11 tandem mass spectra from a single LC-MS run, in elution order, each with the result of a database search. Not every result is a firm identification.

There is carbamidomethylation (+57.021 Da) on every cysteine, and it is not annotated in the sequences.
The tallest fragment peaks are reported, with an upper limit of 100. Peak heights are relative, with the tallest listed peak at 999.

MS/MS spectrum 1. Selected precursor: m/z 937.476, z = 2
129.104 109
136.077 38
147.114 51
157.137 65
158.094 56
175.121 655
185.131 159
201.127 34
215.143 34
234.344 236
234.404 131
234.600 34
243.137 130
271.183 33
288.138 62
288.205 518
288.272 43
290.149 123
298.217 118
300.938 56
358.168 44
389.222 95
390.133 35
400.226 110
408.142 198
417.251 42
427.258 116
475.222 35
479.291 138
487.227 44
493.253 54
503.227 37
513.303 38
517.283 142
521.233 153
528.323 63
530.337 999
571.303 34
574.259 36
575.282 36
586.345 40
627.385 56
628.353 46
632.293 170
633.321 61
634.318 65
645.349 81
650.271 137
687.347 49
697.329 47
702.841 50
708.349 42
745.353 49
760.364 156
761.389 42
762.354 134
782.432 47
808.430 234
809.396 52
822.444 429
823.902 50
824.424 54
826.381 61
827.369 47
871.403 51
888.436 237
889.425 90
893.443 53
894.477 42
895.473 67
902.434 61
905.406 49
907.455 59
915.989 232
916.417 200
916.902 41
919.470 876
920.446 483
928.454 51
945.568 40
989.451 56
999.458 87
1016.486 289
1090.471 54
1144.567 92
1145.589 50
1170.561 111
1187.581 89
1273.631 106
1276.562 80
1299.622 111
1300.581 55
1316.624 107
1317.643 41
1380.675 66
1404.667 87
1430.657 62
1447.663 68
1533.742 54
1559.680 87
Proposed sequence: ALIEMEK[Carbamyl]QQQDQVDR [0.90]
Calculated monoisotopic mass: 1872.9000 Da
From protein: Non-POU domain-containing octamer-binding protein (NONO, Q15233)
Residues the ladder does not order: A1-L2
Fragment matches:
ion	m/z
a2	157.137
y1-NH3	158.094
y1	175.121
b2	185.131
y2	290.149
b3	298.217
y3	389.222
b4	427.258
y4	517.283
y5	632.293
b6	687.347
y6	760.364
y7-NH3	871.403
y7	888.436
y14-NH3 2+	893.443
precursor-H2O 2+	928.454
y8-NH3	999.458
y8	1016.486
y9-NH3	1170.561
y9	1187.581
y10-NH3	1299.622
y10	1316.624
y11-NH3	1430.657
y11	1447.663
y12-NH3	1559.680

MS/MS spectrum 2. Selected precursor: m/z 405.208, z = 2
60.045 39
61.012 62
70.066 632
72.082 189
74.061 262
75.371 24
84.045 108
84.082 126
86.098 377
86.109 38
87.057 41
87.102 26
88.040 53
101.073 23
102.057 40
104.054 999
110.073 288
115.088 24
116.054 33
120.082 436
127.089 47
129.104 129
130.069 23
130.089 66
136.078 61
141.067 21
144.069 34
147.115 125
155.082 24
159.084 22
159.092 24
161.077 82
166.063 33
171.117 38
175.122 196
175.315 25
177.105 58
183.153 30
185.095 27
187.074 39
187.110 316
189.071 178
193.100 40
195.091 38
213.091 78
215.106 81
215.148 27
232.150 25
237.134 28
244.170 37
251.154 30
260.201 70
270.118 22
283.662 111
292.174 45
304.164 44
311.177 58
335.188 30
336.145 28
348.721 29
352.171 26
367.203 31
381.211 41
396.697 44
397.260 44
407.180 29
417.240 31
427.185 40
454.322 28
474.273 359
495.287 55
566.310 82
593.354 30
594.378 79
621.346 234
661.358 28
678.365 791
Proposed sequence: MGFGLER [0.99]
Calculated monoisotopic mass: 808.3902 Da
From protein: Heterogeneous nuclear ribonucleoprotein M (HNRNPM, P52272)
Residues the ladder does not order: none
Fragment matches:
ion	m/z
imm(E-H2O)	84.045
imm(L/I)	86.098
imm(L/I) 13C	87.102
imm(E)	102.057
imm(M)	104.054
imm(F)	120.082
a2	161.077
internal GL	171.117
y1	175.122
b2	189.071
y2	304.164
y5 2+	311.177
b3	336.145
precursor-NH3 2+	396.697
y3	417.240
y4	474.273
y5	621.346
y6	678.365

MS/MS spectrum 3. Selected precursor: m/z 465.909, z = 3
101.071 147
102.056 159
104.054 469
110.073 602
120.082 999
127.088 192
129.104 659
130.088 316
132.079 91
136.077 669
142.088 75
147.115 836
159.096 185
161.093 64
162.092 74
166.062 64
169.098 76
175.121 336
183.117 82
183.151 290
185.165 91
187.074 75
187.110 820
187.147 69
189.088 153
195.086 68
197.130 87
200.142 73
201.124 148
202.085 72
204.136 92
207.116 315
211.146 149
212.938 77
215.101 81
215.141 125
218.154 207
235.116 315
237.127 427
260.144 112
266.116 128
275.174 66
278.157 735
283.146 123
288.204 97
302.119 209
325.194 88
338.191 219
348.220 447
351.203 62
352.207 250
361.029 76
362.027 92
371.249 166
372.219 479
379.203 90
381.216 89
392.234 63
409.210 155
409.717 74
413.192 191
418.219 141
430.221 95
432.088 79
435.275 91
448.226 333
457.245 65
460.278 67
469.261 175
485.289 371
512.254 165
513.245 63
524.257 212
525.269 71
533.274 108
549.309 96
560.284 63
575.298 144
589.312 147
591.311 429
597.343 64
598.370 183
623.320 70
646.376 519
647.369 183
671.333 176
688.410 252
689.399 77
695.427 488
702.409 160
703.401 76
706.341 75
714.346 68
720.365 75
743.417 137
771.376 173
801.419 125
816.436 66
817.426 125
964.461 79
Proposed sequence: DVLRDDGIMYAK [0.85]
Calculated monoisotopic mass: 1394.6864 Da
From protein: Neutral cholesterol ester hydrolase 1 (NCEH1, Q6PIU2)
Residues the ladder does not order: D1-V2, L3-D6
Fragment matches:
ion	m/z
imm(M)	104.054
y1-H2O	129.104
y1-NH3	130.088
imm(Y)	136.077
y1	147.115
a2	187.110
y2-H2O	200.142
y2-NH3	201.124
b2	215.101
y2	218.154
y3	381.216
y4	512.254
y10 2+	591.311
b6	714.346
b7	771.376

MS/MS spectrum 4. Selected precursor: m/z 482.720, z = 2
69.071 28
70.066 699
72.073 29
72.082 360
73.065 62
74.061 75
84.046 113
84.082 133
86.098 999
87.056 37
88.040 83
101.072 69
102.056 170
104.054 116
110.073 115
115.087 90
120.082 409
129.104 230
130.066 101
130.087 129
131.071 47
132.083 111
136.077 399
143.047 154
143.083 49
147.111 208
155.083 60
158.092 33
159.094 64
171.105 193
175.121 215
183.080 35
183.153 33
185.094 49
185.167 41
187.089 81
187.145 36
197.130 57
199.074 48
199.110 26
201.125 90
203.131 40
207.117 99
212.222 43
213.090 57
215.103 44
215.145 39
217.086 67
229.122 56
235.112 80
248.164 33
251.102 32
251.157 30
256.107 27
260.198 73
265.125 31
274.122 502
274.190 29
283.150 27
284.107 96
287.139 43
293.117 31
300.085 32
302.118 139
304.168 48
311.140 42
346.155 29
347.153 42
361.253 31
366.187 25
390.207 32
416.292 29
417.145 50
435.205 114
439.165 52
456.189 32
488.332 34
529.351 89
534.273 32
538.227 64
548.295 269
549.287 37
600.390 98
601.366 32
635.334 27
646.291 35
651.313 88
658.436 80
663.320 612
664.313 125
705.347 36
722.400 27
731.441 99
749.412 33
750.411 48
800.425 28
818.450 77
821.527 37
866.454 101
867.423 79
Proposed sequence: DWDLMER [0.98]
Calculated monoisotopic mass: 963.4120 Da
Residues the ladder does not order: D1-W2
Fragment matches:
ion	m/z
imm(E-H2O)	84.046
imm(L/I)	86.098
a1	88.040
imm(E)	102.056
imm(M)	104.054
y1-NH3	158.092
imm(W)	159.094
y1	175.121
a2	274.122
b2-H2O	284.107
y2-NH3	287.139
b2	302.118
y2	304.168
b3	417.145
y3	435.205
y4	548.295
y5-NH3	646.291
y5	663.320

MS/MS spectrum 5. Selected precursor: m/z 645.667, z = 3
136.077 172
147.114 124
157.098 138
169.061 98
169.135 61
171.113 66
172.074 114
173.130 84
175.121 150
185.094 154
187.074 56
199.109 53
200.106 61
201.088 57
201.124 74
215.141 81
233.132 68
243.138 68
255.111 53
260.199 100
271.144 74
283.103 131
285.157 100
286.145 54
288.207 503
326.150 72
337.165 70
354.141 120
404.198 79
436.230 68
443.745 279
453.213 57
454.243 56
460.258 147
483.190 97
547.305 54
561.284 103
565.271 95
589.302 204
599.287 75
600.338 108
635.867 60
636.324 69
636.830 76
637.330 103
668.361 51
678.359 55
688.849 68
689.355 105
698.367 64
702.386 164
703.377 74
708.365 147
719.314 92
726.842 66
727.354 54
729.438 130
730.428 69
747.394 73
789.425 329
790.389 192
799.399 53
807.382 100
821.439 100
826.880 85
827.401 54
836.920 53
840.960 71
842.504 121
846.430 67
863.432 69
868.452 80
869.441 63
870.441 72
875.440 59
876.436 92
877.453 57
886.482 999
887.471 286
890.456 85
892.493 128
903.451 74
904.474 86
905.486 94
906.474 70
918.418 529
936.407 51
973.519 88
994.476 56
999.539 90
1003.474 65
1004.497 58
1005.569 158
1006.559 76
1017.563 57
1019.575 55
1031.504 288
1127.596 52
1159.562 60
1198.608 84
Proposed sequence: EGGGAEVHAQLPSLEGDLR [0.99]
Calculated monoisotopic mass: 1933.9494 Da
From protein: Neuroblast differentiation-associated protein AHNAK (AHNAK, Q09666)
Residues the ladder does not order: E1-G2, G3-V7, H8-Q10, G16-D17
Fragment matches:
ion	m/z
b2-H2O	169.061
internal GGG	172.074
y1	175.121
b2	187.074
b4-H2O	283.103
y5-H2O 2+	286.145
y2	288.207
internal HAQ	337.165
b5-H2O	354.141
y8 2+	443.745
y4	460.258
b6-H2O	483.190
b12-NH3 2+	565.271
y5	589.302
y12 2+	668.361
y6	702.386
b8-H2O	719.314
y7	789.425
y8-H2O	868.452
y8-NH3	869.441
y8	886.482
b10-H2O	918.418
y9	999.539
b11-H2O	1031.504

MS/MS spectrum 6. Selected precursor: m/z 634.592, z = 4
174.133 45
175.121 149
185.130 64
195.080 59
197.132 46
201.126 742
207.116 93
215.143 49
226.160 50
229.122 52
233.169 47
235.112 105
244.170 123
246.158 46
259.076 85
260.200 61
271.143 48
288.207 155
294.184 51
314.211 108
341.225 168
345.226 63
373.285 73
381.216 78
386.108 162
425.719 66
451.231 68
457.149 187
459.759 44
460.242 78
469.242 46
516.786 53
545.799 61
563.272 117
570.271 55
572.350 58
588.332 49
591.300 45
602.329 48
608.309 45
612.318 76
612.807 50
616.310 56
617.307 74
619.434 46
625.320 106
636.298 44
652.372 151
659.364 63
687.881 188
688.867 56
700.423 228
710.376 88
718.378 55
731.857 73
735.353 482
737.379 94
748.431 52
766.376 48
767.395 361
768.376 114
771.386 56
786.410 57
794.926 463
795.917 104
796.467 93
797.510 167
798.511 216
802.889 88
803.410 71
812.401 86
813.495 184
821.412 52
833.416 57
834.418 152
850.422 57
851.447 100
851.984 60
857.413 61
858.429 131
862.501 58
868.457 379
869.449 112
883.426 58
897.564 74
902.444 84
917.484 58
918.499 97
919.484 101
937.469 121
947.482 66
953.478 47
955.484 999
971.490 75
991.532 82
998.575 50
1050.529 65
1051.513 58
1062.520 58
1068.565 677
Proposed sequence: KPVIAAVHGGCIGGGVDLVTACDIR [0.90]
Calculated monoisotopic mass: 2534.3097 Da
From protein: Delta(3,5)-Delta(2,4)-dienoyl-CoA isomerase, mitochondrial (ECH1, Q13011)
Residues the ladder does not order: K1-P2, V3-G10, T20-A21, C22-D23
Fragment matches:
ion	m/z
y1	175.121
b2	226.160
y2	288.207
b11 2+	545.799
y4	563.272
b12 2+	602.329
b14 2+	659.364
b15 2+	687.881
y6	735.353
b17-NH3 2+	786.410
b17 2+	794.926
b8-H2O	798.511
y15 2+	803.410
y7	834.418
b18 2+	851.447
y8	947.482
y9	1062.520

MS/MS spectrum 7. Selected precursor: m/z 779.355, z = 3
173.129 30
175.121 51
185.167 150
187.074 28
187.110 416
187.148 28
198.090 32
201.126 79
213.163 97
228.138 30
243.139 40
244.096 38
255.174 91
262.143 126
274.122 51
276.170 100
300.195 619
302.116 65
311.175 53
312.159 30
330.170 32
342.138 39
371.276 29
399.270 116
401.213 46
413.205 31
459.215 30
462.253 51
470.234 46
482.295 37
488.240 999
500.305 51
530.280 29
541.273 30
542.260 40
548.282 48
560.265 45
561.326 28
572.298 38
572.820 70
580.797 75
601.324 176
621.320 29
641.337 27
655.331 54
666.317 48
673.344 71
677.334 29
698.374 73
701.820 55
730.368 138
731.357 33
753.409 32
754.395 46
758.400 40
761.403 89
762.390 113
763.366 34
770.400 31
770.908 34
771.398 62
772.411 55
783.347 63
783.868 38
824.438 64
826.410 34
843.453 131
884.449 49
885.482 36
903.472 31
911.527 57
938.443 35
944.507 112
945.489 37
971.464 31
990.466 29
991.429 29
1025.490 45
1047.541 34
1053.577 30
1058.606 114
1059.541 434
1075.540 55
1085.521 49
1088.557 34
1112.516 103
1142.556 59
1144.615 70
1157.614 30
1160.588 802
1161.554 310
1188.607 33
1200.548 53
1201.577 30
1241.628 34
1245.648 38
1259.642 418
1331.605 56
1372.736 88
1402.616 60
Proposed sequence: EGGLGGNWYAMDNSGEHVTWR [0.90]
Calculated monoisotopic mass: 2335.0076 Da
From protein: Cation-independent mannose-6-phosphate receptor (IGF2R, P11717)
Residues the ladder does not order: E1-G2, L4-W8, G15-E16, T19-W20
Fragment matches:
ion	m/z
y1	175.121
b2	187.074
b3	244.096
y3	462.253
y4	561.326
y5	698.374
y12 2+	701.820
y13 2+	783.347
y7	884.449
y8	971.464
y9	1085.521
y10	1200.548
y11	1331.605
y12	1402.616

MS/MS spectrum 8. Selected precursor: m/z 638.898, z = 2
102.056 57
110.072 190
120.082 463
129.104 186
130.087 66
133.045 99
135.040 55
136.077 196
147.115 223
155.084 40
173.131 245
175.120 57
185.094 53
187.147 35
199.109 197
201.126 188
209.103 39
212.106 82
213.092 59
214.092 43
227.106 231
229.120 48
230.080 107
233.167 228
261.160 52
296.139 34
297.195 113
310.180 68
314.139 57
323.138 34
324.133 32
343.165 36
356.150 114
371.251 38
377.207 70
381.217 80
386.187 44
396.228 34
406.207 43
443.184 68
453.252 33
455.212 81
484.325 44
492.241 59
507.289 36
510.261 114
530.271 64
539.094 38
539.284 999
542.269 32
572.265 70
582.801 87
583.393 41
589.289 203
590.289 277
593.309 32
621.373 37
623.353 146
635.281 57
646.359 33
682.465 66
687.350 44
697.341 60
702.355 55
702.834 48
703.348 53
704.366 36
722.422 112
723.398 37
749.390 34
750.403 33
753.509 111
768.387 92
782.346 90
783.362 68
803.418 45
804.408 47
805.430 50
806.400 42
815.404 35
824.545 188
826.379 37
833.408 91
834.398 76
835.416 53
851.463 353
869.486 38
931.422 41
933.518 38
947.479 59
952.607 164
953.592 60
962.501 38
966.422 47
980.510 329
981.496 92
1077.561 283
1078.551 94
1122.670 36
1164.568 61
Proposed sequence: GPGLQAAVVLPVR [0.90]
Calculated monoisotopic mass: 1275.7663 Da
From protein: Protein O-glucosyltransferase 3 (POGLUT3, Q7Z4H8)
Residues the ladder does not order: G1-P2, P11-V12
Fragment matches:
ion	m/z
b2	155.084
y1	175.120
b3	212.106
y3	371.251
b5	453.252
y4	484.325
y5	583.393
y6	682.465
y7	753.509
y8	824.545
y9	952.607

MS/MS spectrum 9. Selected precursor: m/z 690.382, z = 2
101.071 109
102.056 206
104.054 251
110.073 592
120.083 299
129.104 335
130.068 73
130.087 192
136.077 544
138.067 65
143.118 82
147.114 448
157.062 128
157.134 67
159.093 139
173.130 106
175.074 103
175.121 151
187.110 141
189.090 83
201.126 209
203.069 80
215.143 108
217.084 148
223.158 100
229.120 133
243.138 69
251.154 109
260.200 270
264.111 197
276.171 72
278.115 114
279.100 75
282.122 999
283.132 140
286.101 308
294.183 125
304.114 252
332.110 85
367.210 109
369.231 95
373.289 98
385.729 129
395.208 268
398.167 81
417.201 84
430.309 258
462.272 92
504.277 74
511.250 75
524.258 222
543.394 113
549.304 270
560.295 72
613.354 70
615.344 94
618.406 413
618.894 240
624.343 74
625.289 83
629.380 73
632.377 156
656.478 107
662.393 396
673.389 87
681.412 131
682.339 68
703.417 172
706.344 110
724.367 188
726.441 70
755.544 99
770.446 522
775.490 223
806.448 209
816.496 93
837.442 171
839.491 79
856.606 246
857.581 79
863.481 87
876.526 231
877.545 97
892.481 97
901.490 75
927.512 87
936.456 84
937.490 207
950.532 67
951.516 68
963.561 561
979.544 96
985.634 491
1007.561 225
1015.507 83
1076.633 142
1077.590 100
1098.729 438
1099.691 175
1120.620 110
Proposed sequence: SSELSTLLSSLSR [0.99]
Calculated monoisotopic mass: 1378.7304 Da
From protein: Nucleoporin NUP188 (NUP188, Q5SRE5)
Residues the ladder does not order: S10-S12
Fragment matches:
ion	m/z
imm(E)	102.056
b2-H2O	157.062
b2	175.074
y1	175.121
b3-H2O	286.101
b3	304.114
b4	417.201
y4	462.272
y5	549.304
y6	662.393
y7	775.490
y8	876.526
y9	963.561
y10	1076.633

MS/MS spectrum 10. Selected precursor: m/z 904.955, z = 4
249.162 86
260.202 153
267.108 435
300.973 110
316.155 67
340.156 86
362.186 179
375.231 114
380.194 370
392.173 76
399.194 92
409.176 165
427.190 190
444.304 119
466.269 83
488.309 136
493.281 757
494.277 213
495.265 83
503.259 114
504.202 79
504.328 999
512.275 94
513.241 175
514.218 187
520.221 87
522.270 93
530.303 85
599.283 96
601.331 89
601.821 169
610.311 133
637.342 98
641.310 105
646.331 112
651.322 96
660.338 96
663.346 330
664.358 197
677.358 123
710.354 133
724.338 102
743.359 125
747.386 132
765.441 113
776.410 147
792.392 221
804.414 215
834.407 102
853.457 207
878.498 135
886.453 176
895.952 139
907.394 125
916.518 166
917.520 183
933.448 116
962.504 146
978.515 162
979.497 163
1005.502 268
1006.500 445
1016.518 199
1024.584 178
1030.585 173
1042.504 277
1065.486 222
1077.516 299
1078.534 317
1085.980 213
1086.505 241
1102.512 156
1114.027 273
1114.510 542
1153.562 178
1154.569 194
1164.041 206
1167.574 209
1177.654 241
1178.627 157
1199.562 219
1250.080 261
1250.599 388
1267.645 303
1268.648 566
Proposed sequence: HELLPSVNDITAVGPAHFYATN[Deamidated]DHYFSDPFLK [0.75]
Fragment matches:
ion	m/z
y2	260.202
b2	267.108
b3-H2O	362.186
b3	380.194
b4	493.281
b9 2+	503.259
y5-H2O	601.331
b11 2+	610.311
b6	677.358
y18 3+	724.338
y7	853.457
b9	1005.502
y8	1016.518
y18 2+	1085.980
y19 2+	1114.510
y9	1153.562
y9 13C	1154.569
y20 2+	1164.041
y21 2+	1199.562
y22 2+	1250.080
y10-H2O	1250.599

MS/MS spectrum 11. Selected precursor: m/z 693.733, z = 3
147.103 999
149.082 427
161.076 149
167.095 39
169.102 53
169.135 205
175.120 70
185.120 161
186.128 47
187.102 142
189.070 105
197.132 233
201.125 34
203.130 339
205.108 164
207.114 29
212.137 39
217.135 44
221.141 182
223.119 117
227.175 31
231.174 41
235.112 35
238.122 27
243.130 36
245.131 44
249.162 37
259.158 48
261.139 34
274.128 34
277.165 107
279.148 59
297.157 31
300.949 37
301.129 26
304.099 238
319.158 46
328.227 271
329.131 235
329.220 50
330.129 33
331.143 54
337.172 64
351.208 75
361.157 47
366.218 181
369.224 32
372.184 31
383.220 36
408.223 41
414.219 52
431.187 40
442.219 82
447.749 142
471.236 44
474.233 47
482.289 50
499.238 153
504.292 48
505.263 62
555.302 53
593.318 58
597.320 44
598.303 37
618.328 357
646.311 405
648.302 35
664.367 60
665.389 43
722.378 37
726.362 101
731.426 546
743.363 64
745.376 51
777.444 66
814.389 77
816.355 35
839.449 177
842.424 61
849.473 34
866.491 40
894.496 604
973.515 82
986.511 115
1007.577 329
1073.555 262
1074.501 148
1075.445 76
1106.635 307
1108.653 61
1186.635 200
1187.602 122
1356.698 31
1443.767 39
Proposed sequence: HAQPALLYLVPACIGFPVL [0.85]
Calculated monoisotopic mass: 2078.1387 Da
From protein: Signal peptide peptidase (HM13, Q8TCT9)
Residues the ladder does not order: H1-A5, P11-F16, V18-L19
Fragment matches:
ion	m/z
y2	231.174
internal AQP	297.157
b3-H2O	319.158
y3	328.227
internal PAC	329.131
b7 2+	366.218
internal PACI	442.219
b8 2+	447.749
internal PACIG	499.238
b9 2+	504.292
b5	505.263
internal PACIGF	646.311
b7	731.426
a8	866.491
b8	894.496
y9	973.515
b9	1007.577
b10	1106.635

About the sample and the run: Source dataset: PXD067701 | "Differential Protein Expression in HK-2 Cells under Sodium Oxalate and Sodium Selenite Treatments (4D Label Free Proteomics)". Species of origin: Homo sapiens. Sample conditions: strain: HK-2; material: cells; treatment: sodium oxalate. Protease: trypsin. Mass spectrometer: Q Exactive. Fragmentation method: HCD.